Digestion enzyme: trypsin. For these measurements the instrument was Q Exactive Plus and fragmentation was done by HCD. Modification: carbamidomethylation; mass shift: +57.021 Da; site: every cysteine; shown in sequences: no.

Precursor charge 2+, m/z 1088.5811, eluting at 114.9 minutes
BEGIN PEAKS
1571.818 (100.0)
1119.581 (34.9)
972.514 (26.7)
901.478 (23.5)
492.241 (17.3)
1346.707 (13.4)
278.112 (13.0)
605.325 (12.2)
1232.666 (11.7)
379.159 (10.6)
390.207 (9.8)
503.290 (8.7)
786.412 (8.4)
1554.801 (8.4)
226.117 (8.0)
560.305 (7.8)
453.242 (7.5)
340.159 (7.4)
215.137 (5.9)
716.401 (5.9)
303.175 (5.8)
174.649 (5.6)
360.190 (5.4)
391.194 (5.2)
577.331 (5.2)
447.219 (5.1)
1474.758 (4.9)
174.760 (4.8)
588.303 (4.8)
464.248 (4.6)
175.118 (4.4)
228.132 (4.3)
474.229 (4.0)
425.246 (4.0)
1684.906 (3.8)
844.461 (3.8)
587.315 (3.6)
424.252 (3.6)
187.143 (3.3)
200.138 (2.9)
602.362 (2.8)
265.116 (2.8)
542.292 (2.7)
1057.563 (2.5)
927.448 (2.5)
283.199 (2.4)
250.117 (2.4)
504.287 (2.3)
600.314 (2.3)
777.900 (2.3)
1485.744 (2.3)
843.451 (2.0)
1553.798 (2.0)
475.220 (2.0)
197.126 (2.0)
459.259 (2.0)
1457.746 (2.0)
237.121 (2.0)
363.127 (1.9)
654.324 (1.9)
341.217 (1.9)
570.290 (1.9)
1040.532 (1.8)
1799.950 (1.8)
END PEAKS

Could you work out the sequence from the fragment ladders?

Precursor m/z 1088.5811 at 2+ works out to 2175.148 Da neutral mass.

y-ion series, C-terminus onward, starting at 19.018 (water plus a proton):
y1 175.118: +156.100 = R
y? 303.175: +128.057 = tentatively Q, or A + G, order unknown
y? 390.207: +87.032 = S
y? 503.290: +113.083 = L/I
y? 602.362: +99.072 = V
y? 716.401: +114.039 = N
y? 844.461: +128.060 = Q
y? 901.478: +57.017 = G
y? 972.514: +71.036 = A
y? 1119.581: +147.067 = F
y? 1232.666: +113.085 = L/I
y? 1346.707: +114.041 = N
y? 1474.758: +128.051 = Q
y? 1571.818: +97.060 = P
y? 1684.906: +113.088 = L/I
Spacing between the final y ion and MH+: 491.25 = an unread stretch

We read the b series from the N-terminus, starting from a proton (1.007):
b2 215.137: +214.130 = tentatively L/I + T, order unknown
b4 492.241: +277.104 = tentatively N + Y, order unknown
b5 605.325: +113.084 = L/I
b? 1057.563: +452.238 = an unread stretch

Partial sequence: <gap 214.130><gap 277.104>LPQNLFAGQNVLS<gap 128.057>R. Leu and Ile weigh the same, so both are written L.

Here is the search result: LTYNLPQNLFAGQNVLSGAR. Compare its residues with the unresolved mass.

LT weighs 214.132, for the gap of 214.130.
YN weighs 277.106, for the gap of 277.104.
GA weighs 128.059, for the gap of 128.057.
Total: 2175.144 Da calculated, 2175.148 Da from the precursor.

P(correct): 0.99
Matched peaks:
m/z 175.118: y(1)
m/z 303.175: y(3)
m/z 390.207: y(4)
m/z 503.290: y(5)
m/z 602.362: y(6)
m/z 716.401: y(7)
m/z 844.461: y(8)
m/z 901.478: y(9)
m/z 972.514: y(10)
m/z 1119.581: y(11)
m/z 1232.666: y(12)
m/z 1346.707: y(13)
m/z 1474.758: y(14)
m/z 1571.818: y(15)
m/z 786.412: y(15)++
m/z 1684.906: y(16)
m/z 215.137: b(2)
m/z 492.241: b(4)
m/z 605.325: b(5)
m/z 1057.563: b(9)
m/z 1457.746: y(14)-NH3
m/z 1553.798: y(15)-H2O
m/z 1554.801: y(15)-NH3
m/z 777.900: y(15)-NH3++
m/z 197.126: b(2)-H2O
m/z 360.190: b(3)-H2O
m/z 474.229: b(4)-H2O
m/z 475.220: b(4)-NH3
m/z 587.315: b(5)-H2O
m/z 588.303: b(5)-NH3
m/z 927.448: b(8)-NH3
m/z 1040.532: b(9)-NH3
m/z 187.143: a(2)
m/z 464.248: a(4)
m/z 577.331: a(5)
m/z 200.138: internal NL-CO
m/z 226.117: internal PQ
m/z 228.132: internal NL
m/z 237.121: internal TY-CO
m/z 250.117: internal YN-CO
m/z 265.116: internal TY
m/z 278.112: internal YN
m/z 340.159: internal PQN
m/z 379.159: internal TYN
m/z 391.194: internal YNL
m/z 453.242: internal NLPQ
m/z 600.314: internal PQNLF